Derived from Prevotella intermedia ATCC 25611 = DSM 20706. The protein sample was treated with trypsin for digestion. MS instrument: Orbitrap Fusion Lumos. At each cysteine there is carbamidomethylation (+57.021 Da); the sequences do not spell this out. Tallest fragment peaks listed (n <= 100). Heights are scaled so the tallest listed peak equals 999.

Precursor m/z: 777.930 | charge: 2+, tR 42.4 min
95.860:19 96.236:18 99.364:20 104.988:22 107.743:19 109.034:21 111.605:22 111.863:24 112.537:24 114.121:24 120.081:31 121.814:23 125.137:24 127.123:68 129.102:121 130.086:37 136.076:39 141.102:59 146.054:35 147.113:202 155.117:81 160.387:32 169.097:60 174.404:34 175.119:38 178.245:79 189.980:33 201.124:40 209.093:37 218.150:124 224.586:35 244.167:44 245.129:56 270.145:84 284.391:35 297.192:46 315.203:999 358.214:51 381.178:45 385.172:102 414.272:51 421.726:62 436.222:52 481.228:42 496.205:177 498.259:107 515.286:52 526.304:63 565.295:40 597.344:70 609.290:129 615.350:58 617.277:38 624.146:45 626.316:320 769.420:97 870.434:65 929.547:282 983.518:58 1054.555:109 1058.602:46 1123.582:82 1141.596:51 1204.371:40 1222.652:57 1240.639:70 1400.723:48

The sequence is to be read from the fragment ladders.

The precursor m/z of 777.930 at charge 2+ translates to a neutral mass of 1553.845 Da.

The y series goes from the C-terminus, and its starting value is water plus a proton (19.018):
y1 147.113: +128.095 = K
y2 218.150: +71.037 = A
y3 315.203: +97.053 = P
y4 414.272: +99.069 = V
y(n) 929.547: +515.275 = a gap (residues unknown)
What is left from the last y ion to MH+: 625.31 = a gap (residues unknown)

In the b series, reading runs from the N-terminus and begins at a proton (1.007):
b1 155.117: +154.110 = K with the terminal +26.02
b2 270.145: +115.028 = D
b3 385.172: +115.027 = D
b4 498.259: +113.087 = L/I
b5 626.316: +128.057 = Q
b7 870.434: +244.118 = maybe F + P, or L/I + M; order not shown
b8 983.518: +113.084 = L/I
b9 1054.555: +71.037 = A
b10 1141.596: +87.041 = S

Result: [Delta:H(2)C(2)]-KDDLQ[244.118]LASVPAK, incomplete where a mass is shown. L = Leu or Ile.

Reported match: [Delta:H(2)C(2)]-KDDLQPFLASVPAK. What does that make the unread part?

- PF: calculated 244.121, observed 244.118
Total: 1553.845 Da calculated, 1553.845 Da from the precursor.

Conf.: 85%
Fragment ions:
147.113,y1
218.150,y2
315.203,y3
414.272,y4
929.547,y9
155.117,b1
270.145,b2
385.172,b3
498.259,b4
626.316,b5
870.434,b7
983.518,b8
1054.555,b9
1141.596,b10
129.102,y1-H2O
130.086,y1-NH3
201.124,y2-NH3
297.192,y3-H2O
481.228,b4-NH3
609.290,b5-NH3
1123.582,b10-H2O
1222.652,b11-H2O
127.123,a1
769.420,prec-NH3++
141.102,internal-PA-CO
169.097,internal-PA
245.129,internal-PF
358.214,internal-PFL
615.350,internal-PFLASV
120.081,Imm-F